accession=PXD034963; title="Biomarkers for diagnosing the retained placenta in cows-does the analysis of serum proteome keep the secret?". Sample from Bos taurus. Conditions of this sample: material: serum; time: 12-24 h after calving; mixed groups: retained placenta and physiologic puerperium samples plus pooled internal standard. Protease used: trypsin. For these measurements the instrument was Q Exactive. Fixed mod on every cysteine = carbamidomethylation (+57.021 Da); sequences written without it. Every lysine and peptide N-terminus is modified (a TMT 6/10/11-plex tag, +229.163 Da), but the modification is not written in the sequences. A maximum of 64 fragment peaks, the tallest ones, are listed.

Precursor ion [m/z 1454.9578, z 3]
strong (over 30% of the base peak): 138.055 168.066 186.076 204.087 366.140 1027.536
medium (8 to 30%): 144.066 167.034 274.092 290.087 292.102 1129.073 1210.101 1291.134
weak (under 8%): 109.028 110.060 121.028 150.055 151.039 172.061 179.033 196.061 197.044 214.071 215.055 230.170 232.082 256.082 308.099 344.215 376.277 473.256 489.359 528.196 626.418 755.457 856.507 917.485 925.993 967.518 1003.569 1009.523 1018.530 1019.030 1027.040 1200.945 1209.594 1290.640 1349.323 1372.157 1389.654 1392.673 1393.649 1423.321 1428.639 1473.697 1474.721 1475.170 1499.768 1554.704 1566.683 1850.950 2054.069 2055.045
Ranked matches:
1. NENFN[Glycan:HexNAc4Hex5NeuAc2NeuGc1]FTEHLK	fairly high
Mods: an N-glycan of composition HexNAc4Hex5NeuAc2NeuGc1 on N5 | Calculated monoisotopic mass: 4361.8356 Da | Precursor error: +3.7 ppm | Intensity explained: 83% | Cleavages seen: 8 of 10 | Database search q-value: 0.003
What each peak is:
ion	m/z
oxonium HexNAc fragment	138.06
oxonium HexNAc fragment	144.07
oxonium HexNAc-2H2O	168.07
oxonium HexNAc-H2O	186.08
oxonium HexNAc	204.09
whole tag	230.17
oxonium NeuAc-H2O	274.09
oxonium NeuGc-H2O	290.09
oxonium NeuAc	292.10
oxonium NeuGc	308.10
b1	344.22
oxonium HexHexNAc	366.14
y1	376.28
b2	473.26
y2	489.36
oxonium Hex2HexNAc	528.20
y3	626.42
y4	755.46
y5	856.51
Y0++	925.99
y6	1003.57
Y1++	1027.54
Y2++	1129.07
Y3++	1210.10
Y4++	1291.13
Y5++	1372.16
Y0	1850.95
Y1	2054.07